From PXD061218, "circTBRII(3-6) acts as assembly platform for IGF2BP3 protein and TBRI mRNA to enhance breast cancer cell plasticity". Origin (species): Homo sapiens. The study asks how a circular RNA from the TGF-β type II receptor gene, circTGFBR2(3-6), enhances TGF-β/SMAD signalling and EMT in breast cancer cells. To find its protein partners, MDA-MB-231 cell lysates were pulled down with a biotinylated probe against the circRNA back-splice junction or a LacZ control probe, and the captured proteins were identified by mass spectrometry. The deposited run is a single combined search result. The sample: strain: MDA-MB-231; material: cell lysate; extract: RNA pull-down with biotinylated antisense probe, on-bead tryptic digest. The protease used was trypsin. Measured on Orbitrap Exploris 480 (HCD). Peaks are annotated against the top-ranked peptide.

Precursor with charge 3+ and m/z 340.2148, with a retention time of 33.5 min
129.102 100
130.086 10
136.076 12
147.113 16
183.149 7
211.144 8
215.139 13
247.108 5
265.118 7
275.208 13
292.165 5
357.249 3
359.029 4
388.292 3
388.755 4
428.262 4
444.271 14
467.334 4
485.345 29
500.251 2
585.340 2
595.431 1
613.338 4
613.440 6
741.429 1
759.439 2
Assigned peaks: 129.102 y1-H2O, 485.345 y4, 147.113 y1, 444.271 y7-H2O²⁺, 275.208 y2, 215.139 a2, 136.076 imm Y, 130.086 y1-NH3, 211.144 int PI, 183.149 int PI-CO, 613.440 y5, 292.165 int YK, 388.755 y6²⁺, 467.334 y4-H2O, 613.338 b5-H2O, 388.292 y3
Top hit: LEYKPIKK, 99%
Formula: C49H83N11O12; Calculated monoisotopic mass: 1017.6223 Da; Error: +0.3 ppm; Bond coverage: 6 of 7; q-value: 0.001; Protein's organism: Homo sapiens; Residues whose order the peaks leave open: L1-E2